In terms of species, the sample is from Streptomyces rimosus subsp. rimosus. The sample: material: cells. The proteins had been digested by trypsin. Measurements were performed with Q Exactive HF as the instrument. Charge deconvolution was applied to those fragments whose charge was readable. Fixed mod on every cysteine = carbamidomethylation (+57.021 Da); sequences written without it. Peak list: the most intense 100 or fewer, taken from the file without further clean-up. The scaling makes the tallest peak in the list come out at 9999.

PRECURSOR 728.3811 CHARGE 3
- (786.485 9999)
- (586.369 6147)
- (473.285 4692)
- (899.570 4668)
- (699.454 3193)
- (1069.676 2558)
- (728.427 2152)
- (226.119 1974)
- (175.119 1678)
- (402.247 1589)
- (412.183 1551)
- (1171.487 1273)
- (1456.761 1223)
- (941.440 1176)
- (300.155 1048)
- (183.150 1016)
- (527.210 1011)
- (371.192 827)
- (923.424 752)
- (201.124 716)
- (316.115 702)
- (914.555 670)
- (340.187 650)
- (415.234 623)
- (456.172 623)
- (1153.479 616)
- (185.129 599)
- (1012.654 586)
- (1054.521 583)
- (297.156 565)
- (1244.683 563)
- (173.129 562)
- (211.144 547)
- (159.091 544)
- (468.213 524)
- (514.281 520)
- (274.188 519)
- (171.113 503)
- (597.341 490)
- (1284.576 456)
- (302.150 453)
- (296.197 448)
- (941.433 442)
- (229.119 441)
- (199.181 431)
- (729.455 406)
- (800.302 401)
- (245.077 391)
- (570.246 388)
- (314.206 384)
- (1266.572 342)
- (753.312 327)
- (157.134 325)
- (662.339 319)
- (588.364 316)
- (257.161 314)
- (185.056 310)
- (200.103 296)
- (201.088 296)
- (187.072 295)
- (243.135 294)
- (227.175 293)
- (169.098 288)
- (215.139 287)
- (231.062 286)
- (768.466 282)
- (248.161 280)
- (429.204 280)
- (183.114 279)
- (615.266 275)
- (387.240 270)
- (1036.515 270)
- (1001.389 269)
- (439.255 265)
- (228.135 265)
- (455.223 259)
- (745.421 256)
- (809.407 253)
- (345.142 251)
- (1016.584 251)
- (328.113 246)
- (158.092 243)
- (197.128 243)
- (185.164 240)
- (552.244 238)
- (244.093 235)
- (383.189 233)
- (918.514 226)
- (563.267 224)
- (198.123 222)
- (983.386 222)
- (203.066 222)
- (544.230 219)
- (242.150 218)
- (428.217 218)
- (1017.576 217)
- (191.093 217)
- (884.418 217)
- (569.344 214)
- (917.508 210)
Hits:
#1 DDPQADGTGSGLGLLSLIAQVR, 0.99
Mods: none
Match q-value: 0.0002
Source protein: Propionate 3-nitronate monooxygenase (SRIMR7_27410, A0ABY3Z6D8)
Residues: 170-191
Precursor neutral mass: 2182.121 Da
Order not fixed by the main ion series: D6-T8, G9-G11
Ions assigned:
- 786.49: y7
- 586.37: y5
- 473.29: y4
- 899.57: y8
- 699.45: y6
- 1069.68: y10
- 226.12: int. PQ
- 175.12: y1
- 402.25: y3
- 412.18: int. DPQA
- 1171.49: b13
- 527.21: b5
- 201.12: int. LS
- 456.17: b4
- 1153.48: b13-18
- 185.13: int. IA
- 1012.65: y9
- 297.16: int. PQA
- 173.13: int. LS-28
- 274.19: y2
- 171.11: int. GL
- 1284.58: b14
- 296.20: int. LLS-18
- 199.18: int. LL-28
- 800.30: b8
- 314.21: int. LLS
- 1266.57: b14-18
- 157.13: int. IA-28
- 257.16: y2-17
- 200.10: int. QA
- 187.07: int. AD
- 227.18: int. LL
- 231.06: b2
- 183.11: int. LS-18
- 1001.39: b11
- 228.14: int. QV
- 345.14: int. ADGT
- 328.11: b3
- 158.09: y1-17
- 244.09: int. ADG
- 198.12: int. PQ-28
- 203.07: a2
- 569.34: y5-17